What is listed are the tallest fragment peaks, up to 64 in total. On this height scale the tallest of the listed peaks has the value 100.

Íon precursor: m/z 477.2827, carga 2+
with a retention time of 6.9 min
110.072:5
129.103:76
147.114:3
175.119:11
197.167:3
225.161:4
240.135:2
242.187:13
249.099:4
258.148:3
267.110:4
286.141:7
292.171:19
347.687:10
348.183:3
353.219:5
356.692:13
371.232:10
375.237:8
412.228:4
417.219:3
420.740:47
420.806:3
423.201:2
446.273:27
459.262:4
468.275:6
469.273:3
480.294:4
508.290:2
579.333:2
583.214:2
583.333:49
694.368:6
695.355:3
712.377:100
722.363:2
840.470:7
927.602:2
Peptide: LKEHATVR
Est. probability: 99%
Runners-up: nothing close
Calculated mass: 952.5454 Da
Cleavages seen: 6 of 7
From protein: Leucine--tRNA ligase (leuS, Q72CT7)
Location: 669-676
Taxon: Nitratidesulfovibrio vulgaris
Measured neutral mass: 952.551 Da
Peak annotations: {"y1": 175.119, "y3": 375.237, "y4": 446.273, "y5": 583.333, "y5(2+)": 292.171, "y6": 712.377, "y6(2+)": 356.692, "y7": 840.470, "y7(2+)": 420.740, "b2": 242.187, "b3": 371.232, "b4": 508.290, "b5": 579.333, "y6-H2O": 694.368, "y6-NH3": 695.355, "y6-H2O(2+)": 347.687, "y7-NH3(2+)": 412.228, "b2-NH3": 225.161, "b3-H2O": 353.219, "a4": 480.294, "parent-H2O(2+)": 468.275, "int(KE-H2O)": 240.135, "int(EH-H2O)": 249.099, "int(KE)": 258.148, "int(EH)": 267.110, "H immonium": 110.072}

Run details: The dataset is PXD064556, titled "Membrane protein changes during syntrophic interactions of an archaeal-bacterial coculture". Species listed for the study: Nitratidesulfovibrio vulgaris str. Hildenborough and Methanococcus maripaludis S2. Sample details: material: whole cells; medium: CCMA medium, anaerobic, 37 °C; time: stationary phase. Peptides were produced with trypsin as the protease. The measurements used Orbitrap Exploris 480 as the mass spectrometer and HCD for fragmentation.